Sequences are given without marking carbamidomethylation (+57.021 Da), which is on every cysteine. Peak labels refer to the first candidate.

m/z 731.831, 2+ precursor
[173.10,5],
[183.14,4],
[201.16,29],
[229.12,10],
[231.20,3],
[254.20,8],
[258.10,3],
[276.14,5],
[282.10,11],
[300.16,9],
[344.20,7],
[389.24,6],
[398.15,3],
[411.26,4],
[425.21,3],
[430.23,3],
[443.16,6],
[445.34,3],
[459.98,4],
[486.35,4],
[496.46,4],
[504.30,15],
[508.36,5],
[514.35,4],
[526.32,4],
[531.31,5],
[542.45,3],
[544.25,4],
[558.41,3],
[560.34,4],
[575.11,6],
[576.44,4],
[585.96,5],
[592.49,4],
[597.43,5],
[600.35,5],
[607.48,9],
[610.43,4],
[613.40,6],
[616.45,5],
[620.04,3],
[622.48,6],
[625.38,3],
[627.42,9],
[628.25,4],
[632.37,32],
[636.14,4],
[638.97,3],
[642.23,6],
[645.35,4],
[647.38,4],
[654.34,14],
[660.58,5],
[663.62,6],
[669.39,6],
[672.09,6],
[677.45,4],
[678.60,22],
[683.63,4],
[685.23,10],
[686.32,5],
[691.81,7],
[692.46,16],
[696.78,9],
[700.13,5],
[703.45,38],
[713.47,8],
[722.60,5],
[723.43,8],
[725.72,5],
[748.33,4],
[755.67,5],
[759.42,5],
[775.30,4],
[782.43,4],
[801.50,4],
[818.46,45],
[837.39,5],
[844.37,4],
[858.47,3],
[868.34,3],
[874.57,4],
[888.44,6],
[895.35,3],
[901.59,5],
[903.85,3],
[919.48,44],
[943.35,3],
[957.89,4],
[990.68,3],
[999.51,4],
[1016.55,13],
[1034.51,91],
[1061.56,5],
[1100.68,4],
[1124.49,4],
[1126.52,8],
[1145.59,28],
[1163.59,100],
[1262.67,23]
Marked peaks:
| m/z | ion |
|---|---|
| 276.14 | y2+ |
| 389.24 | y3+ |
| 504.30 | y4+ |
| 632.37 | y6+ |
| 703.45 | y7+ |
| 818.46 | y8+ |
| 919.48 | y9+ |
| 1034.51 | y10+ |
| 1163.59 | y11+ |
| 1262.67 | y12+ |
| 201.16 | b2+ |
| 300.16 | b3+ |
| 544.25 | b5+ |
| 645.35 | b6+ |
| 888.44 | b9+ |
| 486.35 | y4-H2O+ |
| 1016.55 | y10-H2O+ |
| 1145.59 | y11-H2O+ |
| 183.14 | b2-H2O+ |
| 282.10 | b3-H2O+ |
| 411.26 | b4-H2O+ |
| 526.32 | b5-H2O+ |
| 627.42 | b6-H2O+ |
| 173.10 | a2+ |
| 628.25 | b6-H2O+ isotope |
Interpretation: EAVEDTDAGADIEK - 0.99
Calculated monoisotopic mass: 1461.6471 Da
Intensity explained: 57%
Cleavages seen: 11 of 13
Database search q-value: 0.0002
Observed mass: 1461.647 Da
Stretches of unproven order: E1-A2, E13-K14

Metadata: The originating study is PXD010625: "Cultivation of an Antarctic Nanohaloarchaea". The study cultivates the Antarctic nanohaloarchaeon Candidatus Nanohaloarchaeum antarcticus and shows it depends on the haloarchaeal host Halorubrum lacusprofundi. Proteomics of an enrichment co-culture rich in the nanohaloarchaeon assessed its metabolic pathways and the very large SPEARE protein. Protein from one culture was separated by gel electrophoresis into molecular-weight slices, and each slice was analysed. Sample conditions: run type: fraction series; organism: Candidatus Nanohaloarchaeum antarcticus with Halorubrum lacusprofundi (enrichment co-culture); material: cells (whole cell protein extract); extract: SDS-PAGE gel slice, in-gel trypsin digest; fraction: gel slice 95-175 kDa. Proteolysis: trypsin. These spectra were measured on Orbitrap Fusion Lumos. Fragment tolerance: 0.5 m/z.